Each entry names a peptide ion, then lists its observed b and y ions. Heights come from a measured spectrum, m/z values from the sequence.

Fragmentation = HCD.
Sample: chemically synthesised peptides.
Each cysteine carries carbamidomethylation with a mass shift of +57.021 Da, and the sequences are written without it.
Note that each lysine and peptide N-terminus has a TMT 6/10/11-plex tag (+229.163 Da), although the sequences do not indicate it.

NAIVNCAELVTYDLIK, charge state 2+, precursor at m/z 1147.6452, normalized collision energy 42
{344.2131, 0.570}(b1+) {376.2757, 0.540}(y1+)
{415.2502, 1.000}(b2+) {489.3598, 0.190}(y2+)
{528.3343, 0.660}(b3+) {602.4438, 0.230}(y3+)
{627.4027, 0.250}(b4+) {717.4708, 0.060}(y4+)
{741.4457, 0.140}(b5+) {880.5341, 0.050}(y5+)
{901.4763, 0.070}(b6+) {972.5134, 0.060}(b7+)
{981.5818, 0.060}(y6+) {1080.6503, 0.030}(y7+)
{1101.5560, 0.130}(b8+) {1214.6400, 0.040}(b9+)

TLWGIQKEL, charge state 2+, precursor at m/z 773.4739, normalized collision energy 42
{331.2179, 1.000}(b1+) {444.3019, 0.700}(b2+)
{618.4024, 0.240}(y3+) {630.3813, 0.230}(b3+)
{643.4053, 0.070}(b7++) {687.4027, 0.430}(b4+)
{707.9266, 0.040}(b8++) {746.4610, 0.200}(y4+)
{800.4868, 0.160}(b5+) {859.5450, 0.070}(y5+)
{916.5665, 0.220}(y6+) {928.5453, 0.110}(b6+)
{1102.6458, 0.140}(y7+) {1215.7299, 0.060}(y8+)

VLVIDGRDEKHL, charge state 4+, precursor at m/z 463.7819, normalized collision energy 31
{132.1019, 0.110}(y1+) {269.1608, 0.120}(y2+)
{329.2386, 0.240}(b1+) {361.8751, 0.980}(y7+++)
{378.2343, 0.060}(y4++) {400.2174, 0.050}(y8+++)
{437.9121, 0.100}(y9+++) {442.3227, 0.820}(b2+)
{491.8160, 0.040}(b7++) {528.6556, 0.800}(b10+++)
{541.3911, 0.720}(b3+) {542.3090, 0.350}(y7++)
{549.3295, 0.130}(b8++) {574.3419, 0.590}(b11+++)
{599.8225, 1.000}(y8++) {613.8508, 0.090}(b9++)
{654.4752, 0.050}(b4+) {656.3646, 0.690}(y9++)
{705.8987, 0.080}(y10++) {769.5021, 0.410}(b5+)

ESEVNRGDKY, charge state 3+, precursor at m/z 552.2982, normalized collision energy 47
{182.0812, 0.050}(y1+) {359.2128, 0.250}(b1+)
{434.2479, 0.020}(y5++) {446.2448, 0.340}(b2+)
{472.7536, 0.040}(b6++) {539.3391, 0.400}(y2+)
{540.8036, 0.040}(y7++) {558.7778, 0.250}(b8++)
{575.2874, 1.000}(b3+) {648.8409, 0.060}(y9++)
{654.3660, 0.090}(y3+) {674.3558, 0.240}(b4+)
{711.3875, 0.270}(y4+) {788.3987, 0.120}(b5+)
{1116.5483, 0.030}(b8+)

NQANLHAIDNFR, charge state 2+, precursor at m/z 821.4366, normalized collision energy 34
{175.1190, 0.210}(y1+) {322.1874, 0.080}(y2+)
{344.2131, 0.230}(b1+) {436.2303, 1.000}(y3+)
{454.2510, 0.190}(b6++) {472.2717, 0.250}(b2+)
{489.7696, 0.250}(b7++) {543.3088, 0.170}(b3+)
{546.3116, 0.080}(b8++) {551.2573, 0.120}(y4+)
{603.8251, 0.130}(b9++) {657.3517, 0.320}(b4+)
{660.8466, 0.120}(b10++) {664.3413, 0.110}(y5+)
{734.3807, 0.100}(b11++) {735.3784, 0.210}(y6+)
{770.4358, 0.340}(b5+) {872.4373, 0.280}(y7+)
{907.4948, 0.230}(b6+) {978.5319, 0.140}(b7+)
{985.5214, 0.090}(y8+) {1091.6160, 0.060}(b8+)
{1099.5643, 0.140}(y9+) {1170.6014, 0.170}(y10+)
{1206.6428, 0.310}(b9+) {1298.6600, 0.110}(y11+)
{1320.6858, 0.030}(b10+) {1467.7542, 0.090}(b11+)

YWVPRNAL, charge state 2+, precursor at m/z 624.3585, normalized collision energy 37
{132.1019, 0.060}(y1+) {159.0946, 0.080}(imm W)
{203.1390, 0.080}(y2+) {317.1819, 0.030}(y3+)
{393.2336, 0.600}(b1+) {466.2712, 0.320}(b5++)
{473.2831, 0.020}(y4+) {523.2927, 0.170}(b6++)
{558.8112, 0.080}(b7++) {570.3358, 0.450}(y5+)
{579.3129, 0.740}(b2+) {669.4042, 0.170}(y6+)
{678.3813, 1.000}(b3+) {775.4340, 0.020}(b4+)
{855.4835, 0.300}(y7+)

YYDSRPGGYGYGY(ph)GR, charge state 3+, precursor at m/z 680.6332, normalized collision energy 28
{175.1190, 0.010}(y1+) {393.2336, 0.010}(b1+)
{457.7321, 0.090}(b5++) {532.1915, 0.010}(y4+)
{563.7213, 0.030}(y10++) {644.8116, 0.020}(b9++)
{671.3238, 0.450}(b3+) {673.3223, 0.030}(b10++)
{685.2879, 1.000}(y12++) {752.2763, 0.020}(y6+)
{754.8540, 0.020}(b11++) {783.3647, 0.010}(b12++)
{824.3330, 0.010}(y14++) {904.8796, 0.010}(b13++)
{933.3903, 0.020}(b14++) {1126.4353, 0.030}(y10+)

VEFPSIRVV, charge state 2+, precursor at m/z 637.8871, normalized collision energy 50
{217.1547, 0.050}(y2+) {329.2386, 0.470}(b1+)
{373.2558, 0.070}(y3+) {409.2502, 0.050}(y7++)
{458.2812, 1.000}(b2+) {486.3398, 0.040}(y4+)
{605.3496, 0.630}(b3+) {670.4246, 0.100}(y6+)
{702.4024, 0.100}(b4+) {789.4344, 0.180}(b5+)
{817.4930, 0.090}(y7+)

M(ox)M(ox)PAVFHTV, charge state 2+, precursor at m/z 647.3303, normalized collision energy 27
{110.0706, 0.540}(imm H) {219.1339, 0.130}(y2+)
{356.1928, 0.530}(y3+) {377.2056, 0.040}(b1+)
{503.2613, 0.210}(y4+) {538.2670, 1.000}(b7++)
{588.7908, 0.970}(b8++) {602.3297, 0.120}(y5+)
{692.3309, 0.080}(b4+) {770.4196, 0.030}(y7+)
{791.3993, 0.370}(b5+) {938.4677, 0.560}(b6+)
{1075.5266, 0.040}(b7+)

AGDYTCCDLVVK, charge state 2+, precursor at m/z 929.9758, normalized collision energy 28
{301.2073, 0.190}(b1+) {358.2288, 0.070}(b2+)
{376.2757, 0.780}(y1+) {473.2557, 1.000}(b3+)
{475.3441, 0.510}(y2+) {574.4125, 0.170}(y3+)
{636.3190, 0.130}(b4+) {687.4966, 0.440}(y4+)
{737.3668, 0.110}(b5+) {802.5236, 0.050}(y5+)
{897.3974, 0.060}(b6+) {962.5542, 0.050}(y6+)
{1057.4280, 0.020}(b7+) {1122.5848, 0.050}(y7+)
{1172.4550, 0.290}(b8+) {1223.6326, 0.050}(y8+)
{1285.5391, 0.090}(b9+) {1384.6074, 0.110}(b10+)
{1386.6959, 0.160}(y9+) {1483.6759, 0.090}(b11+)
{1501.7228, 0.020}(y10+) {1558.7443, 0.020}(y11+)